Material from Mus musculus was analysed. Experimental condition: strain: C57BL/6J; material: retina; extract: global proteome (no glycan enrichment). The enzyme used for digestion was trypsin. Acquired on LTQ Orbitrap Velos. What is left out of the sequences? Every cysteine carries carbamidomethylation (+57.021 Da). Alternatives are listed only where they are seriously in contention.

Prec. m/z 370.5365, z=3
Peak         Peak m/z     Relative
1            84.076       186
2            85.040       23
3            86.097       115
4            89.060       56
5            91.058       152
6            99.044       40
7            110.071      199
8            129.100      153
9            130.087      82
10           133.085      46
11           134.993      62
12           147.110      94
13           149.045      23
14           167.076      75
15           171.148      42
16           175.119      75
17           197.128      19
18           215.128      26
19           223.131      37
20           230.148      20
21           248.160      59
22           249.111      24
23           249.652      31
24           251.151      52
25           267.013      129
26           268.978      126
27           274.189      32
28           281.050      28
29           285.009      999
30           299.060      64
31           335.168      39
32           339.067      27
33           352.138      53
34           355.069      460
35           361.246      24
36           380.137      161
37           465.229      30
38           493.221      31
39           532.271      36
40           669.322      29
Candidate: VVLEHEEVR
Estimated probability: 90%
Molecular formula: C48H80N14O16 | Error: -0.0 ppm | Intensity explained: 14% | Protein match: Coatomer subunit gamma-1 (Copg1, Q9QZE5) | Position in protein: 480-488 | Species: Mus musculus | Measured neutral mass: 1108.588 Da
Peak annotations: 86.10 immonium L/I | 110.07 immonium H | 171.15 a2 | 175.12 y1 | 274.19 y2 | 335.17 y5++ | 532.27 y4 | 669.32 y5